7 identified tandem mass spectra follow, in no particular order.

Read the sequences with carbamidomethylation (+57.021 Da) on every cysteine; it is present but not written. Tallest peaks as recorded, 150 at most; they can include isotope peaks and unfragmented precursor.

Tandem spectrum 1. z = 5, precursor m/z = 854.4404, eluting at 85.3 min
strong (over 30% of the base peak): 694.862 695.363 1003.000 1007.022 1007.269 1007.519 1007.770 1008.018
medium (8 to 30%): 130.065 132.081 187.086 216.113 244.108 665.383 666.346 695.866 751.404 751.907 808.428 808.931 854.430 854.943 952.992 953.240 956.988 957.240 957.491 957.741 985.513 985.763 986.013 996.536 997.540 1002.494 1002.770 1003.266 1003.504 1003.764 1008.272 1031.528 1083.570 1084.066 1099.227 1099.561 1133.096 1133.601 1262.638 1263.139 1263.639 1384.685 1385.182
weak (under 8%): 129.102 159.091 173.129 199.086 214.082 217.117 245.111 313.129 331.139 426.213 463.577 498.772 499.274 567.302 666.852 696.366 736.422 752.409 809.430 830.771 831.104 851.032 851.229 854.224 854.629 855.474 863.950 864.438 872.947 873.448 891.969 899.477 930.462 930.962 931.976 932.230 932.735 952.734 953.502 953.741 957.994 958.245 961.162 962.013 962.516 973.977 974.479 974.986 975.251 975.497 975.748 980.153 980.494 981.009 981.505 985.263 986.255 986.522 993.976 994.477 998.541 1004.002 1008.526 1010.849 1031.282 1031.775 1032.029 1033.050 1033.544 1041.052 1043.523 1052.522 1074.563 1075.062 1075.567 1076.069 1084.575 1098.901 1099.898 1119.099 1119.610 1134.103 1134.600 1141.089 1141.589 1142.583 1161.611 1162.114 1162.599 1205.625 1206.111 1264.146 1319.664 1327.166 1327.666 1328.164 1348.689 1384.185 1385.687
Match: GWSITCLRPAPPLRPQSFTVGSDENIGPTHPYAPHQRK, 0.90
Calculated monoisotopic mass: 4267.1498 Da
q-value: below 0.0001
From protein: Rho guanine nucleotide exchange factor 7 isoform X2 (LOC113501504, A0A7E5WCM9)
Assigned peaks:
mz,ion
129.102,y_1-H2O+
159.091,imm(W)
216.113,a_2+
217.117,a_2+ 13C
244.108,b_2+
245.111,b_2+ 13C
313.129,b_3-H2O+
331.139,b_3+
426.213,b_4-H2O+
463.577,y_12+++
498.772,y_8++
499.274,y_8++ 13C
567.302,y_9++
665.383,y_5+
666.346,y_11++
666.852,y_11++ 13C
694.862,y_12++
695.363,y_12++ 13C
695.866,y_12++ 13C2
696.366,y_12++ 13C3
736.422,y_6+
751.404,y_13++
751.907,y_13++ 13C
752.409,y_13++ 13C2
808.428,y_14++
808.931,y_14++ 13C
809.430,y_14++ 13C2
851.032,parent-NH3^5
851.229,parent-NH3^5 13C
863.950,y_15-H2O++
864.438,y_15-NH3++
872.947,y_15++
873.448,y_15++ 13C
899.477,y_7+
930.462,y_16++
930.962,y_16++ 13C
973.977,y_17++
974.479,b_8+
993.976,y_18-NH3++
994.477,y_18-NH3++ 13C
996.536,y_8+
997.540,y_8+ 13C
998.541,y_8+ 13C2
1002.494,y_18++
1033.050,b_18++
1033.544,b_18++ 13C
1074.563,b_19-H2O++
1075.062,b_19-H2O++ 13C
1075.567,b_19-H2O++ 13C2
1076.069,b_19-H2O++ 13C3
1083.570,b_19++
1084.066,b_19++ 13C
1084.575,b_19++ 13C2
1098.901,y_30+++
1099.227,y_30+++ 13C
1099.561,y_30+++ 13C2
1099.898,y_30+++ 13C3
1133.096,b_20++
1133.601,b_20++ 13C
1134.103,b_20++ 13C2
1134.600,b_20++ 13C3
1161.611,b_21++
1162.114,b_21++ 13C
1262.638,b_23++
1263.139,b_23++ 13C
1263.639,b_23++ 13C2
1264.146,b_23++ 13C3
1319.664,b_12-NH3+
1327.166,b_24++
1327.666,b_24++ 13C
1328.164,b_24++ 13C2
1384.185,b_25++
1384.685,b_25++ 13C
1385.182,b_25++ 13C2
1385.687,b_25++ 13C3

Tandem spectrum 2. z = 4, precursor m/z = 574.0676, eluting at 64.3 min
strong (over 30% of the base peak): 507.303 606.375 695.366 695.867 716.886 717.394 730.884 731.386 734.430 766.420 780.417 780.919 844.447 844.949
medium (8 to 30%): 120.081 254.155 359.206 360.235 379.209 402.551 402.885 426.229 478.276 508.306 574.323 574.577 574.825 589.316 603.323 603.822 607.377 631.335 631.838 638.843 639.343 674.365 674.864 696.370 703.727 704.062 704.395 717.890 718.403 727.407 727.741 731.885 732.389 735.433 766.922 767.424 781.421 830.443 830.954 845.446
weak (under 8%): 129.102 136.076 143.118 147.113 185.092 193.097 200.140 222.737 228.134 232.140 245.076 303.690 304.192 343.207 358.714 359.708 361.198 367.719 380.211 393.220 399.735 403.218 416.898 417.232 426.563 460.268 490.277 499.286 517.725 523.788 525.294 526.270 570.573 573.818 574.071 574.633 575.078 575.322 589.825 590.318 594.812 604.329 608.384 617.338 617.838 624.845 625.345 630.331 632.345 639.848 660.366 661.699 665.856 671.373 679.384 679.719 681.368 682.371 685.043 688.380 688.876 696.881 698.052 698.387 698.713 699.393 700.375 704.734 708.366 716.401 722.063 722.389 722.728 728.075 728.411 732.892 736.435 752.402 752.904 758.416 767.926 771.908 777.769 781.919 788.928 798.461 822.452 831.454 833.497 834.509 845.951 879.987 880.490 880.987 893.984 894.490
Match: [Acetyl]-AAPQEARREPIQAVQVFGRK, 0.99
Calculated monoisotopic mass: 2292.2451 Da
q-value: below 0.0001
From protein: Small ribosomal subunit protein uS9 (LOC113500369, A0A7E5W8E1)
Assigned peaks:
mz,ion
120.081,imm(F)
129.102,y_1-H2O+
147.113,y_1+
185.092,b_2+
200.140,int VQ-CO
228.134,int VQ
254.155,y_4++
303.690,y_5++
304.192,y_5++ 13C
343.207,y_3-NH3+
359.206,y_6-NH3++
359.708,y_6-NH3++ 13C
360.235,y_3+
361.198,int FGR
367.719,y_6++
460.268,int VFGR
490.277,y_4-NH3+
507.303,y_4+
508.306,y_4+ 13C
526.270,b_9++
574.071,parent++++
574.323,parent++++ 13C
574.577,parent++++ 13C2
574.825,parent++++ 13C3
606.375,y_5+
607.377,y_5+ 13C
608.384,y_5+ 13C2
631.335,b_11++
631.838,b_11++ 13C
632.345,b_11++ 13C2
671.373,y_17+++
695.366,b_12++
695.867,b_12++ 13C
696.370,b_12++ 13C2
703.727,y_18+++
704.062,y_18+++ 13C
704.395,y_18+++ 13C2
704.734,y_18+++ 13C3
727.407,y_19+++
727.741,y_19+++ 13C
728.075,y_19+++ 13C2
728.411,y_19+++ 13C3
730.884,b_13++
731.386,b_13++ 13C
731.885,b_13++ 13C2
732.389,b_13++ 13C3
734.430,y_6+
735.433,y_6+ 13C
736.435,y_6+ 13C2
771.908,b_14-NH3++
780.417,b_14++
780.919,b_14++ 13C
781.421,b_14++ 13C2
781.919,b_14++ 13C3
833.497,y_7+
844.447,b_15++
844.949,b_15++ 13C
845.446,b_15++ 13C2
845.951,b_15++ 13C3
893.984,b_16++
894.490,b_16++ 13C

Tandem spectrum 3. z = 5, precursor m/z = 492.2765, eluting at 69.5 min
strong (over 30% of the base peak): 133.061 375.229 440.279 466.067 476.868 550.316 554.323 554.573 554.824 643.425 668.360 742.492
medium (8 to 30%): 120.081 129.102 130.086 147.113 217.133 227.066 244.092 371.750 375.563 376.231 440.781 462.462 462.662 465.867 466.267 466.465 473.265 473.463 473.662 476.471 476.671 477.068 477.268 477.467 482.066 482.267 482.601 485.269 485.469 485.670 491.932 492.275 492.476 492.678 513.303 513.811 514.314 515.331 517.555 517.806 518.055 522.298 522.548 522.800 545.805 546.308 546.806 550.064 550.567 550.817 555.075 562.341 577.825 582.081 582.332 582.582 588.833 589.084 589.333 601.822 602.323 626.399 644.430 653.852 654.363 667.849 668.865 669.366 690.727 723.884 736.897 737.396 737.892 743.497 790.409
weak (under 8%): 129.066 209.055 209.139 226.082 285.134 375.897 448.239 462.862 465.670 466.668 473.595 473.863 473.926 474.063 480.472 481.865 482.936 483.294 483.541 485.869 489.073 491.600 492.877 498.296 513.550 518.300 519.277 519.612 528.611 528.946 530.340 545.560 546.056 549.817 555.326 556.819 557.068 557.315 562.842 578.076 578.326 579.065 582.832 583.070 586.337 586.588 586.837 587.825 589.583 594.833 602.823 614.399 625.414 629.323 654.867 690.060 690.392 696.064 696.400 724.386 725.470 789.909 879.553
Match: DQFHIRMRLHPFHVIRINK, 0.99
Calculated monoisotopic mass: 2456.3488 Da
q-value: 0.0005
From protein: Large ribosomal subunit protein uL16 (LOC113504531, A0A7E5WQP8)
Assigned peaks:
mz,ion
120.081,imm(F)
129.102,y_1-H2O+
130.086,y_1-NH3+
147.113,y_1+
226.082,b_2-H2O+
227.066,b_2-NH3+
244.092,b_2+
371.750,y_6++
375.229,y_9+++
375.563,y_9+++ 13C
375.897,y_9+++ 13C2
440.279,y_7++
440.781,y_7++ 13C
492.275,parent^5
492.476,parent^5 13C
492.678,parent^5 13C2
492.877,parent^5 13C3
513.811,y_8++
514.314,y_8++ 13C
530.340,y_4+
554.323,y_13+++
562.341,y_9++
562.842,y_9++ 13C
626.399,y_5-NH3+
643.425,y_5+
644.430,y_5+ 13C
667.849,b_10++
725.470,y_6-NH3+
742.492,y_6+
743.497,y_6+ 13C
789.909,b_12++
790.409,b_12++ 13C
879.553,y_7+

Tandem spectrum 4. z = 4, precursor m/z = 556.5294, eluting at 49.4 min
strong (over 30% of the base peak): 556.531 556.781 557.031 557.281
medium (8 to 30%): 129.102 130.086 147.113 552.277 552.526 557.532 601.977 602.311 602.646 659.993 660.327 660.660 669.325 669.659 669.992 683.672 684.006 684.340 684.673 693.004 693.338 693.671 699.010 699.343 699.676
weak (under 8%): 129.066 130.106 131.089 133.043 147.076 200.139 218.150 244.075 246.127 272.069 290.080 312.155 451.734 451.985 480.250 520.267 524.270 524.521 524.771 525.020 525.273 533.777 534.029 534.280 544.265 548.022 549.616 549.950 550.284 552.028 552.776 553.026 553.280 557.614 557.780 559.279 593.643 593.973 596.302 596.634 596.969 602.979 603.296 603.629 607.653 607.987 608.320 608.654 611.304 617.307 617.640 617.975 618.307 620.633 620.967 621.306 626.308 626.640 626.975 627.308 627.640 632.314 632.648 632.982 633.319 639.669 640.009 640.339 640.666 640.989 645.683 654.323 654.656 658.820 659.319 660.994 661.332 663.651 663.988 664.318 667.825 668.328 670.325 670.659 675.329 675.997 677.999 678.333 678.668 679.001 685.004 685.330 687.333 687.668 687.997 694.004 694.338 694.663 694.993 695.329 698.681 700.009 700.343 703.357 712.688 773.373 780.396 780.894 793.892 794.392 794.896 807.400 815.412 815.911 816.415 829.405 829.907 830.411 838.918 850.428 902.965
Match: ECIPFRRFNGGVGRCAQAK, 0.99
Calculated monoisotopic mass: 2222.0949 Da
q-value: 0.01
From protein: Large ribosomal subunit protein uL22 (LOC113503318, A0A7E5WJV7)
Assigned peaks:
mz,ion
129.102,y_1-H2O+
130.086,y_1-NH3+
130.106,y_1-H2O+ 13C
131.089,y_1-NH3+ 13C
133.043,imm(C(cam))
147.113,y_1+
200.139,y_2-H2O+
218.150,y_2+
272.069,b_2-H2O+
290.080,b_2+
480.250,b_7++
524.270,y_18++++
524.521,y_18++++ 13C
524.771,y_18++++ 13C2
525.020,y_18++++ 13C3
549.616,b_14+++
549.950,b_14+++ 13C
550.284,b_14+++ 13C2
552.028,parent-H2O++++
552.277,parent-NH3++++
552.526,parent-NH3++++ 13C
552.776,parent-NH3++++ 13C2
553.026,parent-NH3++++ 13C3
556.531,parent++++
556.781,parent++++ 13C
557.031,parent++++ 13C2
557.281,parent++++ 13C3
559.279,y_11++
607.653,y_16+++
607.987,y_16+++ 13C
608.320,y_16+++ 13C2
608.654,y_16+++ 13C3
658.820,b_11-H2O++
659.319,b_11-H2O++ 13C
667.825,b_11++
668.328,b_11++ 13C
669.325,b_17+++
669.659,b_17+++ 13C
669.992,b_17+++ 13C2
670.325,b_17+++ 13C3
693.004,b_18+++
693.338,b_18+++ 13C
693.671,b_18+++ 13C2
694.004,b_18+++ 13C3
773.373,y_7-NH3+
780.396,y_14-NH3++
780.894,y_14-NH3++ 13C
815.412,b_14-NH3++
815.911,b_14-NH3++ 13C
816.415,b_14-NH3++ 13C2

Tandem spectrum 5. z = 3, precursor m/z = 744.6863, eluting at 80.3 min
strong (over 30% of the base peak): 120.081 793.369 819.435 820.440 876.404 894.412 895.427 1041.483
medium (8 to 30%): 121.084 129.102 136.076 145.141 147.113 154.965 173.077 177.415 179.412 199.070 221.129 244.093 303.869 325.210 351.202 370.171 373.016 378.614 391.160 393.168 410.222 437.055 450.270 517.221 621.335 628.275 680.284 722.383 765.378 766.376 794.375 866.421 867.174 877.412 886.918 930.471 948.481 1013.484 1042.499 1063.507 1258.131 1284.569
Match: NDRMYITFQDEPTGNVGFK, 0.99
Calculated monoisotopic mass: 2231.0317 Da
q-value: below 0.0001
From protein: L-dopachrome isomerase (LOC113494362, A0A7E5VJU8)
Assigned peaks:
mz,ion
120.081,imm(F)
121.084,imm(F) 13C
129.102,y_1-H2O+
136.076,imm(Y)
147.113,y_1+
244.093,int QD
351.202,y_3+
370.171,int PTGN
391.160,int FQD
410.222,y_8++
450.270,y_4+
517.221,b_4+
621.335,y_6+
680.284,b_5+
722.383,y_7+
793.369,b_6+
794.375,b_6+ 13C
819.435,y_8+
820.440,y_8+ 13C
866.421,a_7+
876.404,b_7-H2O+
877.412,b_7-H2O+ 13C
894.412,b_7+
930.471,y_9-H2O+
948.481,y_9+
1013.484,a_8+
1041.483,b_8+
1063.507,y_10+
1284.569,b_10+

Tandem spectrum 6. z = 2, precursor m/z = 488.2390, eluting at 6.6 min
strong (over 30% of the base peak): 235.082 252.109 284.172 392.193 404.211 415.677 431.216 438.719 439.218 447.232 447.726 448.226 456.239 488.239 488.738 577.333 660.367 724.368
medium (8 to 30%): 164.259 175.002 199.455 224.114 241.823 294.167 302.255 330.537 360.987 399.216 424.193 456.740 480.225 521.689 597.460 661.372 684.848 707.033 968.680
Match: NHM[Oxidation]HRHK, 0.99
Calculated monoisotopic mass: 974.4617 Da
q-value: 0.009
From protein: Uncharacterized protein LOC113496134 (LOC113496134, A0A7E5VRY9)
Assigned peaks:
mz,ion
224.114,a_2+
235.082,b_2-NH3+
252.109,b_2+
284.172,y_2+
399.216,y_6-CH4SO++
431.216,y_6++
456.239,parent-CH4SO++
456.740,parent-CH4SO++ 13C
488.239,parent++
488.738,parent++ 13C
577.333,y_4+
660.367,y_5-CH4SO+
661.372,y_5-CH4SO+ 13C
724.368,y_5+

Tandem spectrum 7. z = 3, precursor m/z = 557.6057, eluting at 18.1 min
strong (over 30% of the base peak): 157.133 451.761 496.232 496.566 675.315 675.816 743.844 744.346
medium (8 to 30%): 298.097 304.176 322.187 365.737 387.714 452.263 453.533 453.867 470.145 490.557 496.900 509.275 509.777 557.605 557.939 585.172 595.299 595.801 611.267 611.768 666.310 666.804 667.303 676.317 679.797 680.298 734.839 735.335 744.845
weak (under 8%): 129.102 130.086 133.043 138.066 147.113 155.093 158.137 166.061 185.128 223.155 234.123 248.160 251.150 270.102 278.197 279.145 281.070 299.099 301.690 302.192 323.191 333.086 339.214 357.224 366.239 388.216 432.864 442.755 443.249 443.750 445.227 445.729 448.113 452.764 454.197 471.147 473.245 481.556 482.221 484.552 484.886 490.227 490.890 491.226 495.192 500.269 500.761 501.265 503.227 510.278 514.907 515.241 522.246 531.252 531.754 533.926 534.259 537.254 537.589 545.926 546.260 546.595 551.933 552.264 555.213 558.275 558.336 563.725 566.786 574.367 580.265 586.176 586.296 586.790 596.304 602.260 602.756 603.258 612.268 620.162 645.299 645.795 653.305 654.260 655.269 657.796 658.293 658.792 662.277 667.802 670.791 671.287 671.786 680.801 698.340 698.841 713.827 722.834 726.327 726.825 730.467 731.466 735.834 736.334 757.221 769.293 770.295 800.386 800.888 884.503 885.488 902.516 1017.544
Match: AIHCGDDGDRGRITK, 0.99
Calculated monoisotopic mass: 1669.7955 Da
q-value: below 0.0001
From protein: Uncharacterized protein LOC113496134 (LOC113496134, A0A7E5VRY9)
Assigned peaks:
mz,ion
129.102,y_1-H2O+
130.086,y_1-NH3+
133.043,imm(C(cam))
147.113,y_1+
157.133,a_2+
158.137,a_2+ 13C
185.128,b_2+
223.155,int IH-CO
248.160,y_2+
251.150,int IH
270.102,int HC-CO
298.097,int HC
299.099,int HC 13C
304.176,b_3-H2O+
322.187,b_3+
323.191,b_3+ 13C
333.086,int CGD
357.224,y_6-NH3++
365.737,y_6++
366.239,y_6++ 13C
442.755,y_8-H2O++
443.249,y_8-NH3++
443.750,y_8-NH3++ 13C
448.113,int CGDD
451.761,y_8++
452.263,y_8++ 13C
452.764,y_8++ 13C2
470.145,int HCGD
471.147,int HCGD 13C
482.221,b_4+
496.232,y_13+++
496.566,y_13+++ 13C
496.900,y_13+++ 13C2
500.269,y_9-H2O++
500.761,y_9-NH3++
501.265,y_9-NH3++ 13C
509.275,y_9++
509.777,y_9++ 13C
510.278,y_9++ 13C2
533.926,y_14+++
534.259,y_14+++ 13C
551.933,parent-NH3+++
552.264,parent-NH3+++ 13C
557.605,parent+++
557.939,parent+++ 13C
558.275,parent+++ 13C2
566.786,y_10++
574.367,y_5+
586.296,y_11-H2O++
586.790,y_11-NH3++
595.299,y_11++
595.801,y_11++ 13C
596.304,y_11++ 13C2
654.260,b_6+
655.269,b_6+ 13C
666.310,y_12-H2O++
666.804,y_12-NH3++
667.303,y_12-NH3++ 13C
667.802,y_12-NH3++ 13C2
675.315,y_12++
675.816,y_12++ 13C
676.317,y_12++ 13C2
730.467,y_6+
731.466,y_6+ 13C
734.839,y_13-H2O++
735.335,y_13-NH3++
735.834,y_13-NH3++ 13C
736.334,y_13-NH3++ 13C2
743.844,y_13++
744.346,y_13++ 13C
744.845,y_13++ 13C2
769.293,b_7+
770.295,b_7+ 13C
800.386,y_14++
800.888,y_14++ 13C
884.503,y_8-H2O+
885.488,y_8-NH3+
902.516,y_8+
1017.544,y_9+

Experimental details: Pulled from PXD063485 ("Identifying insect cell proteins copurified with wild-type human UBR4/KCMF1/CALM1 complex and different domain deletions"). Sample source (organism): Trichoplusia ni. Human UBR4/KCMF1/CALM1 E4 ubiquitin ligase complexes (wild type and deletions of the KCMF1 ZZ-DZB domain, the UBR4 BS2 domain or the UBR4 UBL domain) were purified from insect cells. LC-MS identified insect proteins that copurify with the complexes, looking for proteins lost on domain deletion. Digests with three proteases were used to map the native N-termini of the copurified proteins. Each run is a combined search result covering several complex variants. Sample details: strain: High Five cells; material: purified recombinant human UBR4/KCMF1/CALM1 complex with copurified insect proteins; extract: HisTrap affinity and size-exclusion purification. The digest was prepared with trypsin. Instrument = Orbitrap Exploris 480; fragmentation = HCD.